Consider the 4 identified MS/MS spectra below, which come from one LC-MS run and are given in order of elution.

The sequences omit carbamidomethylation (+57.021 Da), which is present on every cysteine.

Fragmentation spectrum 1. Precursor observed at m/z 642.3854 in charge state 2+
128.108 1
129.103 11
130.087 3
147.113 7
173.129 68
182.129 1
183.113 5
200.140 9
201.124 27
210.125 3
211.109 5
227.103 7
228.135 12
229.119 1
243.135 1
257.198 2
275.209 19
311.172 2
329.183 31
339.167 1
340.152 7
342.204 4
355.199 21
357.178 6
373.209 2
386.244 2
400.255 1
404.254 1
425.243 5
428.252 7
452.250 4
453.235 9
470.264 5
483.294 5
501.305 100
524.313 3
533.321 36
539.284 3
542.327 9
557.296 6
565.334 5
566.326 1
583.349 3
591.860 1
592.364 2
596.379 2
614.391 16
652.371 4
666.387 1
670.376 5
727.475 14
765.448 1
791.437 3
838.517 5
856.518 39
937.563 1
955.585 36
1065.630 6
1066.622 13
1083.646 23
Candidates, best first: {"TVQVELIPEKK": 0.99}
Labelled peaks:
128.108 1 "none"
129.103 11 "y1-H2O"
130.087 3 "y1-NH3"
147.113 7 "y1"
173.129 68 "a2"
182.129 1 "none"
183.113 5 "b2-H2O"
200.140 9 "VQ-CO internal"
201.124 27 "b2"
210.125 3 "none"
211.109 5 "VE-H2O internal"
227.103 7 "PE internal"
228.135 12 "VQ internal"
229.119 1 "VE internal"
243.135 1 "EL internal"
257.198 2 "y2-H2O"
275.209 19 "y2"
311.172 2 "b3-H2O"
329.183 31 "b3"
339.167 1 "QVE-H2O internal"
340.152 7 "none"
342.204 4 "VEL internal"
355.199 21 "PEK internal"
357.178 6 "QVE internal"
373.209 2 "none"
386.244 2 "y3-H2O"
400.255 1 "a4"
404.254 1 "y3"
425.243 5 "none"
428.252 7 "b4"
452.250 4 "none"
453.235 9 "none"
470.264 5 "QVEL internal"
483.294 5 "y4-H2O"
501.305 100 "y4"
524.313 3 "none"
533.321 36 "y9-H2O²⁺"
539.284 3 "b5-H2O"
542.327 9 "y9²⁺"
557.296 6 "b5"
565.334 5 "none"
566.326 1 "none"
583.349 3 "y10-NH3²⁺"
591.860 1 "y10²⁺"
592.364 2 "y10²⁺ iso1"
596.379 2 "y5-H2O"
614.391 16 "y5"
652.371 4 "b6-H2O"
666.387 1 "none"
670.376 5 "b6"
727.475 14 "y6"
765.448 1 "b7-H2O"
791.437 3 "none"
838.517 5 "none"
856.518 39 "y7"
937.563 1 "none"
955.585 36 "y8"
1065.630 6 "y9-H2O"
1066.622 13 "y9-NH3"
1083.646 23 "y9"

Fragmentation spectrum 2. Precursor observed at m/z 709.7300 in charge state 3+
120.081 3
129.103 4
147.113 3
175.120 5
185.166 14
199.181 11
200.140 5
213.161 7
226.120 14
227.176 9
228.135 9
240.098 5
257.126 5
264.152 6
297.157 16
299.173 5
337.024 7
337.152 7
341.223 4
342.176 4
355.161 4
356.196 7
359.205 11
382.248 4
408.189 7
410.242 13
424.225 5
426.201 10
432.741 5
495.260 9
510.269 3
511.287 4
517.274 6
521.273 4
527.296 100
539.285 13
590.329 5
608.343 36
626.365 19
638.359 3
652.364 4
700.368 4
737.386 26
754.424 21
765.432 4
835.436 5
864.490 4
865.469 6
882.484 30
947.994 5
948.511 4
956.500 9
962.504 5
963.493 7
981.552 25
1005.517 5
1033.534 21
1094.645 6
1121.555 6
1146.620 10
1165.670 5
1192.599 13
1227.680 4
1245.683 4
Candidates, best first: {"PTPQAIEPQAIVQQVPAPSR": 0.99}
Labelled peaks:
120.081 3 "none"
129.103 4 "none"
147.113 3 "none"
175.120 5 "y1"
185.166 14 "IV-CO internal"
199.181 11 "none"
200.140 5 "VQ-CO internal"
213.161 7 "IV internal"
226.120 14 "PQ internal"
227.176 9 "none"
228.135 9 "VQ internal"
240.098 5 "none"
257.126 5 "QQ internal"
264.152 6 "y5²⁺"
297.157 16 "PQA internal"
299.173 5 "none"
337.024 7 "none"
337.152 7 "EPQ-H2O internal"
341.223 4 "IVQ internal"
342.176 4 "y3-NH3"
355.161 4 "EPQ internal"
356.196 7 "VQQ internal"
359.205 11 "y3"
382.248 4 "none"
408.189 7 "none"
410.242 13 "PQAI internal"
424.225 5 "b4"
426.201 10 "EPQA internal"
432.741 5 "y8-H2O²⁺"
495.260 9 "b5"
510.269 3 "y5-NH3"
511.287 4 "none"
517.274 6 "none"
521.273 4 "none"
527.296 100 "y5"
539.285 13 "PQAIE internal"
590.329 5 "b6-H2O"
608.343 36 "b6"
626.365 19 "y6"
638.359 3 "y12-H2O²⁺"
652.364 4 "none"
700.368 4 "none"
737.386 26 "b7"
754.424 21 "y7"
765.432 4 "none"
835.436 5 "none"
864.490 4 "none"
865.469 6 "none"
882.484 30 "y8"
947.994 5 "none"
948.511 4 "none"
956.500 9 "none"
962.504 5 "b9"
963.493 7 "none"
981.552 25 "y9"
1005.517 5 "none"
1033.534 21 "b10"
1094.645 6 "y10"
1121.555 6 "none"
1146.620 10 "b11"
1165.670 5 "y11"
1192.599 13 "none"
1227.680 4 "b12-H2O"
1245.683 4 "b12"

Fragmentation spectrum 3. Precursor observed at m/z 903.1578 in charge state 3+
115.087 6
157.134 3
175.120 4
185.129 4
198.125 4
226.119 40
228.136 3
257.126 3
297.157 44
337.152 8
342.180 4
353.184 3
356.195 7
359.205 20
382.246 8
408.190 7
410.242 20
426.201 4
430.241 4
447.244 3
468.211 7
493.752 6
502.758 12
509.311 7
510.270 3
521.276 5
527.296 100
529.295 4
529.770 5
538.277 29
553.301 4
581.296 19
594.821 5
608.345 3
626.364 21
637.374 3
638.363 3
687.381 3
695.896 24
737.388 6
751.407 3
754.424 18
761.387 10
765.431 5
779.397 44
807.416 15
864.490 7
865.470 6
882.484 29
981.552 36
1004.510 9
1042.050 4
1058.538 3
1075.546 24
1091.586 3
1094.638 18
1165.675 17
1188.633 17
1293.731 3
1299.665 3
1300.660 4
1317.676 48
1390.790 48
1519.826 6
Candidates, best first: {"PPASDLPTPQAIEPQAIVQQVPAPSR": 0.99}
Labelled peaks:
115.087 6 "none"
157.134 3 "AI-CO internal"
175.120 4 "y1"
185.129 4 "AI internal"
198.125 4 "PQ-CO internal"
226.119 40 "PQ internal"
228.136 3 "VQ internal"
257.126 3 "QQ internal"
297.157 44 "PQA internal"
337.152 8 "none"
342.180 4 "y3-NH3"
353.184 3 "b4"
356.195 7 "VQQ internal"
359.205 20 "y3"
382.246 8 "none"
408.190 7 "none"
410.242 20 "PQAI internal"
426.201 4 "EPQA internal"
430.241 4 "y4"
447.244 3 "none"
468.211 7 "b5"
493.752 6 "none"
502.758 12 "none"
509.311 7 "PQAIV internal"
510.270 3 "y5-NH3"
521.276 5 "none"
527.296 100 "y5"
529.295 4 "none"
529.770 5 "none"
538.277 29 "none"
553.301 4 "a6"
581.296 19 "b6"
594.821 5 "none"
608.345 3 "PTPQAI internal"
626.364 21 "y6"
637.374 3 "PQAIVQ internal"
638.363 3 "y12-H2O²⁺"
687.381 3 "y13-NH3²⁺"
695.896 24 "y13²⁺"
737.388 6 "none"
751.407 3 "y14-H2O²⁺"
754.424 18 "y7"
761.387 10 "b8-H2O"
765.431 5 "none"
779.397 44 "b8"
807.416 15 "none"
864.490 7 "none"
865.470 6 "none"
882.484 29 "y8"
981.552 36 "y9"
1004.510 9 "b10"
1042.050 4 "none"
1058.538 3 "none"
1075.546 24 "b11"
1091.586 3 "none"
1094.638 18 "y10"
1165.675 17 "y11"
1188.633 17 "b12"
1293.731 3 "y12"
1299.665 3 "b13-H2O"
1300.660 4 "b13-H2O iso1"
1317.676 48 "b13"
1390.790 48 "y13"
1519.826 6 "y14"

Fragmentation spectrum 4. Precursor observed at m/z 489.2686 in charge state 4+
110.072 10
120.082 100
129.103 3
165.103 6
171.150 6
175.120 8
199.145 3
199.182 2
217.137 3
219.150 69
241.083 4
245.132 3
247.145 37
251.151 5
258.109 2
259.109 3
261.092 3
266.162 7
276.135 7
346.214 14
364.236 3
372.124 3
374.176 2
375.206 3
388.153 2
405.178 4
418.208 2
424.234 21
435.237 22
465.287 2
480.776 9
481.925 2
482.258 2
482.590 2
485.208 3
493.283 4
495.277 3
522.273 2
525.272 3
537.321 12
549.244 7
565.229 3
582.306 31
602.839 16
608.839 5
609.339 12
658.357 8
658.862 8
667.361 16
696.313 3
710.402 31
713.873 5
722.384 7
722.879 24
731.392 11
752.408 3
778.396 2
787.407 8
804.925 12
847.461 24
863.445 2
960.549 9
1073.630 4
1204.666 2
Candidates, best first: {"FVVFQEMLLHKFPYR": 0.99}
Labelled peaks:
110.072 10 "imm H"
120.082 100 "imm F"
129.103 3 "none"
165.103 6 "none"
171.150 6 "VV-CO internal"
175.120 8 "y1"
199.145 3 "VV internal"
199.182 2 "none"
217.137 3 "ML-CO internal"
219.150 69 "a2"
241.083 4 "none"
245.132 3 "ML internal"
247.145 37 "b2"
251.151 5 "LH internal"
258.109 2 "QE internal"
259.109 3 "none"
261.092 3 "EM internal"
266.162 7 "HK internal"
276.135 7 "FQ internal"
346.214 14 "b3"
364.236 3 "LLH internal"
372.124 3 "none"
374.176 2 "EML internal"
375.206 3 "VFQ internal"
388.153 2 "none"
405.178 4 "FQE internal"
418.208 2 "y3-NH3"
424.234 21 "y6²⁺"
435.237 22 "y3"
465.287 2 "a4"
480.776 9 "y7²⁺"
481.925 2 "none"
482.258 2 "none"
482.590 2 "none"
485.208 3 "none"
493.283 4 "b4"
495.277 3 "MLLH internal"
522.273 2 "none"
525.272 3 "none"
537.321 12 "y8²⁺"
549.244 7 "none"
565.229 3 "none"
582.306 31 "y4"
602.839 16 "y9²⁺"
608.839 5 "none"
609.339 12 "none"
658.357 8 "y10-H2O²⁺"
658.862 8 "y10-H2O²⁺ iso1"
667.361 16 "y10²⁺"
696.313 3 "none"
710.402 31 "y5"
713.873 5 "none"
722.384 7 "y11-H2O²⁺"
722.879 24 "y11-NH3²⁺"
731.392 11 "y11²⁺"
752.408 3 "none"
778.396 2 "none"
787.407 8 "none"
804.925 12 "y12²⁺"
847.461 24 "y6"
863.445 2 "none"
960.549 9 "y7"
1073.630 4 "y8"
1204.666 2 "y9"

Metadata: Organism(s): Homo sapiens. Fragment ions were generated by HCD.